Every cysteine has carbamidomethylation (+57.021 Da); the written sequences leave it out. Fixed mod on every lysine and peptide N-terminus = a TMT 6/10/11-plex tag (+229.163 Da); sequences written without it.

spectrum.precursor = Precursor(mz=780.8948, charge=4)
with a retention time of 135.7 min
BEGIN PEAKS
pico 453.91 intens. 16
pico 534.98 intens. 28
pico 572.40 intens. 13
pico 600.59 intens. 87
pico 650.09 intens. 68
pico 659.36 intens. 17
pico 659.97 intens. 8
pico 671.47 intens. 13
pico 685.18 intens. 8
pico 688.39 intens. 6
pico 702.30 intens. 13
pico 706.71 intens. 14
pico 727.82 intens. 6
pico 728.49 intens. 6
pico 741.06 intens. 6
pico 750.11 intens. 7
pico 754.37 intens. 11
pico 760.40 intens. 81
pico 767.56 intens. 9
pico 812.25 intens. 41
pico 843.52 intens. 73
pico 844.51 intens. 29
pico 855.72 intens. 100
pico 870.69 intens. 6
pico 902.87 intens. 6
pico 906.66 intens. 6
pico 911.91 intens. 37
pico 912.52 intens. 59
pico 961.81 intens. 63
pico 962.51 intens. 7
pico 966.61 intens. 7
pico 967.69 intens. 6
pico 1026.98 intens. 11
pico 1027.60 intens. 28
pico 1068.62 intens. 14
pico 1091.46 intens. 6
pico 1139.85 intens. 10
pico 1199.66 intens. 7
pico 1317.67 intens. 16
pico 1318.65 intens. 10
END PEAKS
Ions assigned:
y13+	1317.67
y13++	659.36
y16++ +APH	812.25
y17++ +S	855.72
y18++ +L	911.91
y19++ +V	961.81
y20++ +M	1026.98
y20+++	685.18
y21++ +Q	1091.46
y22++ +P	1139.85
y22+++	760.40
b4+	572.40
b5+ +V	671.47
b6+ +G	728.49
b7+ +D	843.52
b9+ +PQ	1068.62
b9++	534.98
b10+ +M	1199.66
b10++	600.59
b11++ +V	650.09
b12++ +L	706.71
b13++ +S	750.11
b24+++	870.69
y15-H2O++	767.56
b7+ iso1	844.51
y13+ iso1	1318.65
Proposed peptide: VSGVVGDPQMVLSAPHPGLSEAHNPAGHM
Confidence: 0.90
Molecular formula: C132[13C]4H215N38[15N]O41S2 | Theoretical neutral mass: 3119.5484 Da | Precursor mass error: +0.6 ppm | Share of listed intensity explained: 81% | Backbone bonds with an ion: 12 of 28 | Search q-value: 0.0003 | From protein: Transcription factor E2-alpha (TCF3, P15923) | Protein's organism: Homo sapiens | Precursor neutral mass: 3119.550 Da | Stretches of unproven order: V1-V4, A14-H16, P17-N24, P25-M29

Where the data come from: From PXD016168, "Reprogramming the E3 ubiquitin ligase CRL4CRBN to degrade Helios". Species: Homo sapiens. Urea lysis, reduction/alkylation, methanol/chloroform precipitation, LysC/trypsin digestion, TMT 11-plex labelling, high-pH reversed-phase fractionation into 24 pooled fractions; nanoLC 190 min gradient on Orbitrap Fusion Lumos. The sample: run type: fraction series; strain: Jurkat; material: cells; health: T-cell acute lymphoblastic leukemia cell line; time: 4 hours; tmt channels: vehicle (DMSO) x3, ALV1 1 µM, ALV2 1 µM; fraction: 13. The protein sample was treated with trypsin for digestion. Run on Orbitrap Fusion Lumos, fragmented with CID. Fragment tolerance: 0.5 m/z.